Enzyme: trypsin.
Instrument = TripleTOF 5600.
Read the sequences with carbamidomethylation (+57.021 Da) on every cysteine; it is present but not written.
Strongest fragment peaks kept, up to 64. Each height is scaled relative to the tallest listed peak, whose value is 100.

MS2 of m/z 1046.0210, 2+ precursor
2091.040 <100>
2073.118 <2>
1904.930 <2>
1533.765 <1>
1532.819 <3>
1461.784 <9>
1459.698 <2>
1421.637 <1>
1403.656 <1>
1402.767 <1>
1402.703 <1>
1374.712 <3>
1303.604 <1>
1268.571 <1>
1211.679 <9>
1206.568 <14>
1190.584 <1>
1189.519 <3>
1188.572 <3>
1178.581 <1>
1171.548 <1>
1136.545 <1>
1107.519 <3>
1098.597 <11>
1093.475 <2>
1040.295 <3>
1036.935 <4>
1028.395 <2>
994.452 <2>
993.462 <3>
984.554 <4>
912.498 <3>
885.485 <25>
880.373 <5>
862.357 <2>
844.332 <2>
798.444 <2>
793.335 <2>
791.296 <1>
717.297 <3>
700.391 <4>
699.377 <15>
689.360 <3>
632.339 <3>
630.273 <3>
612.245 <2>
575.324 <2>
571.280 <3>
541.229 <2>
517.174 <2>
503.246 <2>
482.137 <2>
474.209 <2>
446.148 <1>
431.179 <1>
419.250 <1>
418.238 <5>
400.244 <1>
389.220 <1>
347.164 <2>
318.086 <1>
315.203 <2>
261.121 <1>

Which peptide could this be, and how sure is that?
1. LSDDQASYINVPVGGPYKPA	99%

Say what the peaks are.
y3 = 315.203, internal PYK = 389.220, b4 = 431.179, b5-H2O = 541.229, y5 = 575.324, b6 = 630.273, y6 = 632.339, y7 = 689.360, b7 = 717.297, b8-H2O = 862.357, b8 = 880.373, y9 = 885.485, y10 = 984.554, b9 = 993.462, y11 = 1098.597, b11-H2O = 1188.572, b11-NH3 = 1189.519, b11 = 1206.568, y12 = 1211.679, b12 = 1303.604, b13 = 1402.703, b14 = 1459.698, y14 = 1461.784, y15 = 1532.819, b18 = 1904.930, precursor = 2091.040

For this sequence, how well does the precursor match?
The m/z calculates to 1046.0233, so the error is -2.2 ppm.